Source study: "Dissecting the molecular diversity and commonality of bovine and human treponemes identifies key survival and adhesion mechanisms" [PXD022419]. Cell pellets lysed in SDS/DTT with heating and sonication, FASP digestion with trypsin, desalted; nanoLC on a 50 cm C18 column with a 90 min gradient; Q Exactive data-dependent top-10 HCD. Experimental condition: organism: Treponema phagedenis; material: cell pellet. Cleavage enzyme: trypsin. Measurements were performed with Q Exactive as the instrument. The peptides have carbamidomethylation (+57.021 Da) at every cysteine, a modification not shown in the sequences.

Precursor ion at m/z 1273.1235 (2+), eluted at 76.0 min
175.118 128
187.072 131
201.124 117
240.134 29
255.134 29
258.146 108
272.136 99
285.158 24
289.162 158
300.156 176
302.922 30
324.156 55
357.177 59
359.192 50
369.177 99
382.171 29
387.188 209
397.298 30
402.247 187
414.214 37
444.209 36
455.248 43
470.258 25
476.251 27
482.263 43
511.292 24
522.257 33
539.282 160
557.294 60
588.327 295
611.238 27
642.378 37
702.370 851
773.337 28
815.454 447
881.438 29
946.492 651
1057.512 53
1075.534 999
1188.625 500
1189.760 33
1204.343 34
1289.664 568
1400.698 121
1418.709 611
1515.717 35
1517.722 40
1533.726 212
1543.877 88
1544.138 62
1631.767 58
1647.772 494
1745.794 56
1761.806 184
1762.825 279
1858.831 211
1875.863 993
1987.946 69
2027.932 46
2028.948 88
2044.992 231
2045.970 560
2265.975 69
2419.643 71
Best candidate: SLGEIGINNNDETIEMINWINR
Confidence: very strong
Precursor mass error: +1.8 ppm; Intensity explained: 86%; Cleavages seen: 20 of 21; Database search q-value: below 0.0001; Protein: HEAT repeat domain-containing protein (FUT82_09015, A0A0B7GSG4); Protein positions: 156-177; Neutral mass: 2544.232 Da
Fragment ions: 1075.534 y8, 1875.863 y15, 702.370 y5, 946.492 y7, 1418.709 y11, 1289.664 y10, 2045.970 y17, 1188.625 y9, 1647.772 y13, 815.454 y6, 588.327 y4, 1533.726 y12, 1858.831 y15-17, 387.188 b4, 402.247 y3, 1761.806 y14, 300.156 int. LGE, 539.282 b6-18, 289.162 y2, 187.072 int. GE, 175.118 y1, 1400.698 y11-18, 201.124 b2, 258.146 b3, 272.136 y2-17, 369.177 b4-18, 2028.948 y17-17, 557.294 b6, 357.177 int. GEIG, 1057.512 y8-18, 359.192 a4, 482.263 b5-18, 414.214 int. INW, 1515.717 y12-18, 240.134 b3-18, 881.438 b9-17, 285.158 int. GIN